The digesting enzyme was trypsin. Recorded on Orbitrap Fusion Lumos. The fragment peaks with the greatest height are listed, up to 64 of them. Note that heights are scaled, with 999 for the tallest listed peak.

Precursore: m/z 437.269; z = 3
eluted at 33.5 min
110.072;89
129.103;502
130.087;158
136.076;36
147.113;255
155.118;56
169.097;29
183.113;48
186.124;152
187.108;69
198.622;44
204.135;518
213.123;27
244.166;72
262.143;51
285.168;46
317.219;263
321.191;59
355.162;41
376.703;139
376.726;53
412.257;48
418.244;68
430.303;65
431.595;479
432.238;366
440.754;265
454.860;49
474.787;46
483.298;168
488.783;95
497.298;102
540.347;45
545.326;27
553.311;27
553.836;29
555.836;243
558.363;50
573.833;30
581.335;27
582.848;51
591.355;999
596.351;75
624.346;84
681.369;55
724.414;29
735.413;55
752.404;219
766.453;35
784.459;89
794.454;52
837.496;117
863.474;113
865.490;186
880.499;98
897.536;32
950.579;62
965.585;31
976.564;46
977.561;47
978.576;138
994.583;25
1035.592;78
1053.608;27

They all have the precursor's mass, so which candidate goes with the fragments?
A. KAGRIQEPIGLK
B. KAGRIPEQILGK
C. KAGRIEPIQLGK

Result: B, KAGRIPEQILGK. For the b and y ions, the match counts are 10 for A, 14 for B and 11 for C.

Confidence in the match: high, 99%
Fragment matches: 129.10 (y(1)-H2O) | 130.09 (y(1)-NH3) | 147.11 (y(1)) | 183.11 (b(2)-NH3) | 186.12 (y(2)-H2O) | 187.11 (y(2)-NH3) | 198.62 (b(4)-NH3(2+)) | 204.14 (y(2)) | 285.17 (internal AGR) | 317.22 (y(3)) | 355.16 (internal PEQ) | 376.73 (b(7)(2+)) | 412.26 (internal QILG) | 430.30 (y(4)) | 431.60 (parent-NH3(3+)) | 432.24 (b(8)-NH3(2+)) | 440.75 (b(8)(2+)) | 488.78 (b(9)-NH3(2+)) | 497.30 (b(9)(2+)) | 545.33 (b(10)-NH3(2+)) | 553.84 (b(10)(2+)) | 555.84 (y(10)(2+)) | 558.36 (y(5)) | 573.83 (b(11)-NH3(2+)) | 581.34 (internal PEQIL) | 591.36 (y(11)(2+)) | 735.41 (b(7)-NH3) | 766.45 (y(7)-H2O) | 784.46 (y(7)) | 863.47 (b(8)-NH3) | 880.50 (b(8)) | 897.54 (y(8)) | 976.56 (b(9)-NH3) | 977.56 (b(9)-NH3 13C)